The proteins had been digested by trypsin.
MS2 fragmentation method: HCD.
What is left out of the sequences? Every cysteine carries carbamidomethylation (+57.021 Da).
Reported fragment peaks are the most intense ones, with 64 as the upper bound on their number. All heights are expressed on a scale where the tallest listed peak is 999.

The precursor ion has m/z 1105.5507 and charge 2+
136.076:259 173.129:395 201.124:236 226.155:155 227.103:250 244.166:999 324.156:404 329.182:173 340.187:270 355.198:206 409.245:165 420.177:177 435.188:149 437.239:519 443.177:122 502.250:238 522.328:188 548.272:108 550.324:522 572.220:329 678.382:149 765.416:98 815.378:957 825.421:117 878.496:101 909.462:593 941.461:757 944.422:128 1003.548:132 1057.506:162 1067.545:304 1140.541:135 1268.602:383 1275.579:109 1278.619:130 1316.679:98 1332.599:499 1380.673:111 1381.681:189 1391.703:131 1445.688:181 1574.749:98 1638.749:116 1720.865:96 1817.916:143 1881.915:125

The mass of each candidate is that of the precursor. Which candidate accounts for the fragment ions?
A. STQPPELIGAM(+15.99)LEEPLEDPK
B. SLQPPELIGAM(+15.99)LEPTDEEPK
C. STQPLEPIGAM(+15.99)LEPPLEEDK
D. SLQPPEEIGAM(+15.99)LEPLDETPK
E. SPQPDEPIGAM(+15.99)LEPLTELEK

B
Series b and y, matched ions: 1 for A, 14 for B, 0 for C, 5 for D and 0 for E.

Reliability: secure, 99%
Peak identities: 244.17 = y2, 502.25 = y4, 815.38 = y7, 944.42 = y8, 1057.51 = y9, 1275.58 = y11, 1332.60 = y12, 1445.69 = y13, 1881.92 = y17, 941.46 = y17 2+, 201.12 = b2, 329.18 = b3, 765.42 = b7, 878.50 = b8, 226.16 = y2-H2O, 355.20 = y3-H2O, 1140.54 = y10-CH4SO, 1268.60 = y12-CH4SO, 1381.68 = y13-CH4SO, 1720.87 = y16-CH4SO, 1817.92 = y17-CH4SO, 909.46 = y17-CH4SO 2+, 173.13 = a2, 227.10 = internal PE, 324.16 = internal PPE, 340.19 = internal PEL, 437.24 = internal PPEL, 443.18 = internal EPTD, 550.32 = internal PPELI, 572.22 = internal PTDEE